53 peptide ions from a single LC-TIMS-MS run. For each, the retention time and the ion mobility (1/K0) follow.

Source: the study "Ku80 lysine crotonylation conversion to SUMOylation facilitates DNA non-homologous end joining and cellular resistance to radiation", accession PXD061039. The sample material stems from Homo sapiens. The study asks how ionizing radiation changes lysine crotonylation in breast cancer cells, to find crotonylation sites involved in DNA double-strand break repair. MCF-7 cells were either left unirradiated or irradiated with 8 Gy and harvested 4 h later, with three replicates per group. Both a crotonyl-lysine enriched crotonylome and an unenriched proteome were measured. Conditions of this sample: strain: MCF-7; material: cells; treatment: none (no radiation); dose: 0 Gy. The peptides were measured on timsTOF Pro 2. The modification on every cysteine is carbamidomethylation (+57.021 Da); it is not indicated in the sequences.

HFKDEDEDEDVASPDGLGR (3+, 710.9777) RT 16.2 min; 1/K0 = 0.905
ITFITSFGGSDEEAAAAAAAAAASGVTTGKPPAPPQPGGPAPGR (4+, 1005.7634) RT 75.9 min; 1/K0 = 1.183
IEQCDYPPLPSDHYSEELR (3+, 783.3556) RT 38.5 min; 1/K0 = 0.927
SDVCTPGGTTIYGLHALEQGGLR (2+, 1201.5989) RT 52.7 min; 1/K0 = 1.321
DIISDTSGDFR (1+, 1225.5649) RT 36.6 min; 1/K0 = 0.850
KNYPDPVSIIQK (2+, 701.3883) RT 29.5 min; 1/K0 = 0.995
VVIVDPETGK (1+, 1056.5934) RT 19.3 min; 1/K0 = 1.170
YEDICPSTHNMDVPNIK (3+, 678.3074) RT 33.1 min; 1/K0 = 0.888
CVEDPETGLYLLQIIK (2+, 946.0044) RT 80.5 min; 1/K0 = 1.178
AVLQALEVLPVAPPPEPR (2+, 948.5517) RT 73.4 min; 1/K0 = 1.217
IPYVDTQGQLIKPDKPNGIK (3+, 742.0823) RT 33.3 min; 1/K0 = 0.980
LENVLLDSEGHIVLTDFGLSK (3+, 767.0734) RT 78.0 min; 1/K0 = 0.934
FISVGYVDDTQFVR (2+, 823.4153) RT 57.7 min; 1/K0 = 1.096
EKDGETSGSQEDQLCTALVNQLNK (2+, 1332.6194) RT 45.2 min; 1/K0 = 1.315
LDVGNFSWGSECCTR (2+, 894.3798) RT 48.0 min; 1/K0 = 1.096
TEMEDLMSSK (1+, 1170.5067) RT 24.1 min; 1/K0 = 1.225
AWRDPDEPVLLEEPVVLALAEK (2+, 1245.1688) RT 79.5 min; 1/K0 = 1.340
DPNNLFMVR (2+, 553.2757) RT 41.4 min; 1/K0 = 0.872
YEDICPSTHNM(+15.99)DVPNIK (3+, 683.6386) RT 24.0 min; 1/K0 = 0.924
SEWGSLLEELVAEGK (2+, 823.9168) RT 80.9 min; 1/K0 = 1.071
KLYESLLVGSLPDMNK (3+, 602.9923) RT 55.5 min; 1/K0 = 0.893
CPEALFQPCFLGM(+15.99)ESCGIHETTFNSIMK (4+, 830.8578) RT 78.6 min; 1/K0 = 0.997
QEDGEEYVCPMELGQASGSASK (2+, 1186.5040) RT 39.0 min; 1/K0 = 1.249
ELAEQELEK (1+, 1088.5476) RT 12.4 min; 1/K0 = 1.217
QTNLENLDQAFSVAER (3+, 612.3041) RT 54.1 min; 1/K0 = 0.915
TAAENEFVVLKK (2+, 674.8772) RT 21.2 min; 1/K0 = 0.995
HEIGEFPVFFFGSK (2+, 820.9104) RT 70.3 min; 1/K0 = 1.074
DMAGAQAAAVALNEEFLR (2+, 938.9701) RT 71.2 min; 1/K0 = 1.160
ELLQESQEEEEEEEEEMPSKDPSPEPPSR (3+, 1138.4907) RT 35.2 min; 1/K0 = 1.055
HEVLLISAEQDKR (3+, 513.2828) RT 13.4 min; 1/K0 = 0.844
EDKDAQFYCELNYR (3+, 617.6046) RT 31.4 min; 1/K0 = 0.862
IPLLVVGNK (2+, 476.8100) RT 39.7 min; 1/K0 = 0.830
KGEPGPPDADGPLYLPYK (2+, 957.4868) RT 40.3 min; 1/K0 = 1.165
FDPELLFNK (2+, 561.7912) RT 55.4 min; 1/K0 = 0.886
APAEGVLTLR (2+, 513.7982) RT 27.5 min; 1/K0 = 0.857
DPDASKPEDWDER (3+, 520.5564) RT 12.6 min; 1/K0 = 0.832
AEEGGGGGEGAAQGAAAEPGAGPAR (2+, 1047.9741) RT 8.5 min; 1/K0 = 1.159
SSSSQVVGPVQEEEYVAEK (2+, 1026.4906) RT 32.2 min; 1/K0 = 1.186
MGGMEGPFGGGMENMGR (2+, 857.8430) RT 44.0 min; 1/K0 = 1.066
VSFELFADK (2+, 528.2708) RT 49.2 min; 1/K0 = 0.870
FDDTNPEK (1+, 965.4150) RT 5.9 min; 1/K0 = 1.135
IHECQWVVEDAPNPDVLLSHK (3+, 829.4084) RT 52.0 min; 1/K0 = 1.000
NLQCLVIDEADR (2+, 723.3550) RT 39.7 min; 1/K0 = 0.999
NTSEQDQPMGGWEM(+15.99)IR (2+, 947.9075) RT 34.6 min; 1/K0 = 1.103
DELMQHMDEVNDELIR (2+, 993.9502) RT 52.0 min; 1/K0 = 1.166
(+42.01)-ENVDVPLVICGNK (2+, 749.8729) RT 41.4 min; 1/K0 = 1.016
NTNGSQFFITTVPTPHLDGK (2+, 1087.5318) RT 59.6 min; 1/K0 = 1.244
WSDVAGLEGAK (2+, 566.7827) RT 25.2 min; 1/K0 = 0.888
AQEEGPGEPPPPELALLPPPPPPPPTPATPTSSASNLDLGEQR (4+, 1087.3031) RT 75.7 min; 1/K0 = 1.309
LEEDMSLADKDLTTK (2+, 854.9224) RT 28.8 min; 1/K0 = 1.090
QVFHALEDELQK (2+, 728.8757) RT 31.2 min; 1/K0 = 1.033
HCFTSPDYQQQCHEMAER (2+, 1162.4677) RT 11.9 min; 1/K0 = 1.203
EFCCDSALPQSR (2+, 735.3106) RT 18.7 min; 1/K0 = 1.014